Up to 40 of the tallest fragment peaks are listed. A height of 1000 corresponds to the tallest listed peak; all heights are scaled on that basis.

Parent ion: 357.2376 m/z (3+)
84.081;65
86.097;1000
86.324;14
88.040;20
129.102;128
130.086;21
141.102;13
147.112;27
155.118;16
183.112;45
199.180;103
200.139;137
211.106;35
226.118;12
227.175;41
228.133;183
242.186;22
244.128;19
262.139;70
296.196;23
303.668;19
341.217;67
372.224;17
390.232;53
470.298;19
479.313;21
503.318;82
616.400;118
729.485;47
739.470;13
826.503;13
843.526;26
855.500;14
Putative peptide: ILNILLKDK
Reliability: 0.99
Modifications: none
Mass error: +0.3 ppm
Share of listed intensity explained: 91%
Cleavages seen: 7 of 8
Precursor neutral mass: 1068.691 Da
Marked peaks:
* 84.081 = Imm-K-17
* 86.097 = Imm-L/I
* 88.040 = Imm-D
* 129.102 = y1-18
* 130.086 = y1-17
* 147.112 = y1
* 199.180 = a2
* 200.139 = internal LN-28
* 227.175 = b2
* 228.133 = internal LN
* 242.186 = internal LK
* 244.128 = y2-18
* 262.139 = y2
* 341.217 = b3
* 372.224 = y3-18
* 390.232 = y3
* 470.298 = y8-17^2
* 503.318 = y4
* 616.400 = y5
* 729.485 = y6
* 826.503 = y7-17
* 843.526 = y7

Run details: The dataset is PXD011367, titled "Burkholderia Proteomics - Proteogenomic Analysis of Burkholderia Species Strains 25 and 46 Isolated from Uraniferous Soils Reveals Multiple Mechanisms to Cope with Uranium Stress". The sample was sourced from Burkholderia sp. H5.7(2011). Sample conditions: strain: SRS-46; genome: SAMN08567954; material: cells; treatment: untreated (no uranium); dose: 0 µM uranium; time: 1 day; medium: 4 M medium with 0.04% yeast extract. Proteolysis: trypsin. Which instrument? Q Exactive.